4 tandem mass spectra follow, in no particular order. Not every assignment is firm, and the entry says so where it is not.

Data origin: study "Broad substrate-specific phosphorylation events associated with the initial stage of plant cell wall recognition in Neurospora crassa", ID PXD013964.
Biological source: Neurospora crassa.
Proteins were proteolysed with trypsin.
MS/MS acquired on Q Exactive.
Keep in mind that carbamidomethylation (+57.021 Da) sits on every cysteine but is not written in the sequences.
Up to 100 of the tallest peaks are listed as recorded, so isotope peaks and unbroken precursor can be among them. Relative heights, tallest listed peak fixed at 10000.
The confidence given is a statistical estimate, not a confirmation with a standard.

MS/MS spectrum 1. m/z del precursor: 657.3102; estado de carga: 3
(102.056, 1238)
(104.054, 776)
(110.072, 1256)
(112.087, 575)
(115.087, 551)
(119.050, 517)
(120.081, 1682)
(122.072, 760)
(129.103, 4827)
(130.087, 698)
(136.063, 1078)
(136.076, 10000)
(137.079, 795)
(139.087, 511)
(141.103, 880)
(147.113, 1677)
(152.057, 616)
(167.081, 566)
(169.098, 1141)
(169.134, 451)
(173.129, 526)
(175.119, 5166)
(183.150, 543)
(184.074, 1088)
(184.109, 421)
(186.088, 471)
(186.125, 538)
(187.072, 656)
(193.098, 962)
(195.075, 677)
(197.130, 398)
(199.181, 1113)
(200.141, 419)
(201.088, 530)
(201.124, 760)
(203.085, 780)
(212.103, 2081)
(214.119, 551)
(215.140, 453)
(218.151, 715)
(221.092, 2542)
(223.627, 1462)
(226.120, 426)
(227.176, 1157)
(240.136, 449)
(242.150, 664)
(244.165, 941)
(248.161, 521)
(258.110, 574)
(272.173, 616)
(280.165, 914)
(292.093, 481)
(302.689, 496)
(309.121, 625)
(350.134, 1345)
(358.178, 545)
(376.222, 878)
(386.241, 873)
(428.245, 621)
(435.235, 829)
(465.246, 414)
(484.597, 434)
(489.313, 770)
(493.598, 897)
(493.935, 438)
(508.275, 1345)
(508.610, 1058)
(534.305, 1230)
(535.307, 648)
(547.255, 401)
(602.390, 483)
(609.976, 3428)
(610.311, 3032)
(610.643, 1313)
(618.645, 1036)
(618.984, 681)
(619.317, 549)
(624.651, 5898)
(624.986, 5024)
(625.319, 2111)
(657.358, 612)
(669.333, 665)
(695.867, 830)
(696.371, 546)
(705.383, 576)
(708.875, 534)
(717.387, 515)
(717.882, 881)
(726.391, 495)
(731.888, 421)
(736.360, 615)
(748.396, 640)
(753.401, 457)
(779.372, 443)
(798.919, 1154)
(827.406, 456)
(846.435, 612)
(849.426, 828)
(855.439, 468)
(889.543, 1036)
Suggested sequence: YGEAPVRTS(+79.97)LTGPDRDR (possible) or YGEAPVRT(+79.97)SLTGPDRDR (unlikely) or YGEAPVRTSLT(+79.97)GPDRDR (unlikely)
Source protein: Adenylate cyclase (cr-1, Q01631)
Organism: Neurospora crassa
Peak annotations under the best match:
175.12  y1
223.63  y3++
358.18  y6++
465.25  y8++
221.09  b2
350.13  b3
726.39  y13-H3PO4++
193.10  a2
624.65  p-H3PO4+++
258.11  int. GEA
102.06  Imm-E
112.09  Imm-R-NH3
136.08  Imm-Y
137.08  Imm-Y M+1
624.99  p-H3PO4+++ M+1
625.32  p-H3PO4+++ M+2

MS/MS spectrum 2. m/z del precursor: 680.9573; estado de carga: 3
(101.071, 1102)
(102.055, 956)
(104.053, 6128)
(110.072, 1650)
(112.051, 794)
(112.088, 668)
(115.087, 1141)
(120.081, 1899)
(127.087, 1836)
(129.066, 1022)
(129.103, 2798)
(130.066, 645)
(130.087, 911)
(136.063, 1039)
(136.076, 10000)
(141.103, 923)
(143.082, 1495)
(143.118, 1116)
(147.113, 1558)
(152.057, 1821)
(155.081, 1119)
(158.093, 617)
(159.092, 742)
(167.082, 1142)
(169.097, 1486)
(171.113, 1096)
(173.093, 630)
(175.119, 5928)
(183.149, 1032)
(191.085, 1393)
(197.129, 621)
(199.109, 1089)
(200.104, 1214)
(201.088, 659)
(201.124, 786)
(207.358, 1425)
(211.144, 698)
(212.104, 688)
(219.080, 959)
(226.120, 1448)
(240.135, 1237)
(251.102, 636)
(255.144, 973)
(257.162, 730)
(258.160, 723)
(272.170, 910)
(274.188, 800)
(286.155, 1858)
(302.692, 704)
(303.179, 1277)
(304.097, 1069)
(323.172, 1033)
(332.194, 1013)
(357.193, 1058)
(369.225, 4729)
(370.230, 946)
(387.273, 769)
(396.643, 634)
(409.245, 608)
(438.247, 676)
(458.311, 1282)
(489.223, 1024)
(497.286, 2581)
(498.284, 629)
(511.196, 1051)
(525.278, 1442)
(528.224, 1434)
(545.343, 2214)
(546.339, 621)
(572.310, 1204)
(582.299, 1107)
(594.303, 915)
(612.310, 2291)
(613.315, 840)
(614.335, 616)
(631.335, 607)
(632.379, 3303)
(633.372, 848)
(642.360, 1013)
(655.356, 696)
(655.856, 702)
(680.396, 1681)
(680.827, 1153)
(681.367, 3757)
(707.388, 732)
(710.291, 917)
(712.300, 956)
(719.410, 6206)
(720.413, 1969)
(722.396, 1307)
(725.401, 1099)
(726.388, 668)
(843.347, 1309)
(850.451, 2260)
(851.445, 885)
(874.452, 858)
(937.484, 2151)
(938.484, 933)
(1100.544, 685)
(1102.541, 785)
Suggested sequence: AGAMT(+79.97)NPSMYSMSSSALVR (possible) or AGAMTNPS(+79.97)MYSMSSSALVR (possible)
Source protein: Low-temperature viability protein ltv1 (NCU04165, Q1K6P5)
Organism: Neurospora crassa
Peak annotations under the best match:
175.12  y1
274.19  y2
387.27  y3
458.31  y4
545.34  y5
632.38  y6
719.41  y7
850.45  y8
937.48  y9
1100.54  y10
129.07  b2
200.10  b3
158.09  y1-NH3
257.16  y2-NH3
528.22  b6-H3PO4
843.35  b9-H3PO4
101.07  a2
104.05  Imm-M
112.09  Imm-R-NH3
136.08  Imm-Y
720.41  y7 M+1
938.48  y9 M+1

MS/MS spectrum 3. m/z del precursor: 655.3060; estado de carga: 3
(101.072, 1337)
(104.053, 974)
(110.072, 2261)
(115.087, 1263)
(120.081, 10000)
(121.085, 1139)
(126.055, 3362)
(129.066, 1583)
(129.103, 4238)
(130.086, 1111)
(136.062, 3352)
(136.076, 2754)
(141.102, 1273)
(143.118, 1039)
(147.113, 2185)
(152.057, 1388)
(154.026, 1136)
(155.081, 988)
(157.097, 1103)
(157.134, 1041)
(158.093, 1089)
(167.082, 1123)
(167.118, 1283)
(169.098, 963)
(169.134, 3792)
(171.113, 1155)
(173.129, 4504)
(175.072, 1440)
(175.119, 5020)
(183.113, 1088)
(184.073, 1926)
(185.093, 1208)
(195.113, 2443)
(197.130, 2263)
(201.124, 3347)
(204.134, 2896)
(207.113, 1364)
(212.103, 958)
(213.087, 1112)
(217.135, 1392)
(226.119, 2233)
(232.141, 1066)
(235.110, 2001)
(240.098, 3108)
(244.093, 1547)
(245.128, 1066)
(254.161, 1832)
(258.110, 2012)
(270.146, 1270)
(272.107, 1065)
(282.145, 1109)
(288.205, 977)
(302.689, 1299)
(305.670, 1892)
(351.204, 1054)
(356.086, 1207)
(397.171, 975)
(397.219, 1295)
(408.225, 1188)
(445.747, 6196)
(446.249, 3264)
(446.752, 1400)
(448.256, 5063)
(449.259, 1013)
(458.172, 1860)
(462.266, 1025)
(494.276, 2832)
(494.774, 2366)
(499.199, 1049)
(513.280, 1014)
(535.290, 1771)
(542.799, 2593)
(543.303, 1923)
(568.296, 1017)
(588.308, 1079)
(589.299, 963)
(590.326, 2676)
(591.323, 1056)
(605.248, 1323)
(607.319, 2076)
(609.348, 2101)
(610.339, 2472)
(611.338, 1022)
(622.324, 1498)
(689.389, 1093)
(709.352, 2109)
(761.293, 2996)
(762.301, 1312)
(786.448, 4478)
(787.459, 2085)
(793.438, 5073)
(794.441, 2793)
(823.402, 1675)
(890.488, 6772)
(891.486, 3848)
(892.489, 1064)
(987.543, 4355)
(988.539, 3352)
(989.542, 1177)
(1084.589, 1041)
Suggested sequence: ISSFVT(+79.97)PTDLNSSSPFGK (likely) or ISSFVTPT(+79.97)DLNSSSPFGK (unlikely) or ISS(+79.97)FVTPTDLNSSSPFGK (unlikely)
Source protein: Uncharacterized protein (NCU08452, Q7SC58)
Organism: Neurospora crassa
Peak annotations under the best match:
147.11  y1
204.13  y2
351.20  y3
448.26  y4
535.29  y5
622.32  y6
709.35  y7
823.40  y8
201.12  b2
129.10  y1-H2O
130.09  y1-NH3
183.11  b2-H2O
270.15  b3-H2O
173.13  a2
120.08  Imm-F
121.09  Imm-F M+1
449.26  y4 M+1

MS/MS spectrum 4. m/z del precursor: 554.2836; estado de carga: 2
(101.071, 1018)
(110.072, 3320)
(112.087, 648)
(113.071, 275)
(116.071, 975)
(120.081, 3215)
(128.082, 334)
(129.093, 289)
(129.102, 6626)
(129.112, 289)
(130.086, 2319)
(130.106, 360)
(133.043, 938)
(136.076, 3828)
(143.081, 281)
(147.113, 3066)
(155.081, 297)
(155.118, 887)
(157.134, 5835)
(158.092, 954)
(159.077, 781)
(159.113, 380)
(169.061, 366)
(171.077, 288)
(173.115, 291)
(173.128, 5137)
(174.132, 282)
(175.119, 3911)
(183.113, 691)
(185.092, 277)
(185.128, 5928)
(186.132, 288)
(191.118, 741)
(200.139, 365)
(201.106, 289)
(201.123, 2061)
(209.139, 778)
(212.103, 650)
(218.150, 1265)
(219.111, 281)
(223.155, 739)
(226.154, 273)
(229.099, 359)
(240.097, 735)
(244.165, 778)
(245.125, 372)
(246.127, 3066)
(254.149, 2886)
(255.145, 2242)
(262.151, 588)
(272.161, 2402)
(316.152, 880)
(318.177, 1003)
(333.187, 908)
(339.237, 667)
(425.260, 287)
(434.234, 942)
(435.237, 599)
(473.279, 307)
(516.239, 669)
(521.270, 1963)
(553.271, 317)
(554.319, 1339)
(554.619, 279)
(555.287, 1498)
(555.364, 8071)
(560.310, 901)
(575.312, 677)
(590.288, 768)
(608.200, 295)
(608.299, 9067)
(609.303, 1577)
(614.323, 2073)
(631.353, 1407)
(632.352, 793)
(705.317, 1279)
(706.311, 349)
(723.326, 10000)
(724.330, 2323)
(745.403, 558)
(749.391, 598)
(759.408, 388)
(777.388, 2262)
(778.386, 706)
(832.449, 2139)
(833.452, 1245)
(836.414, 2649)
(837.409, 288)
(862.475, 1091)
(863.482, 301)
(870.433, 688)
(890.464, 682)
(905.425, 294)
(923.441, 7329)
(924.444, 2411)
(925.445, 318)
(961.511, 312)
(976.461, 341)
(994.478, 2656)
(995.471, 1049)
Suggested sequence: LASLDSSTASR (confident)
Source protein: Cyanate hydratase (cyn1, Q871Z4)
Organism: Neurospora crassa
Peak annotations:
175.12  y1
262.15  y2
333.19  y3
434.23  y4
521.27  y5
608.30  y6
723.33  y7
836.41  y8
923.44  y9
994.48  y10
185.13  b2
272.16  b3
158.09  y1-NH3
245.13  y2-NH3
590.29  y6-H2O
705.32  y7-H2O
905.43  y9-H2O
976.46  y10-H2O
254.15  b3-H2O
157.13  a2
244.17  a3
159.08  int. AS
173.13  int. SL-CO
183.11  int. SL-H2O
201.12  int. SL
316.15  int. SLD
112.09  Imm-R-NH3
129.11  Imm-R
174.13  int. SL-CO M+1
186.13  b2 M+1
609.30  y6 M+1
724.33  y7 M+1
924.44  y9 M+1
925.45  y9 M+2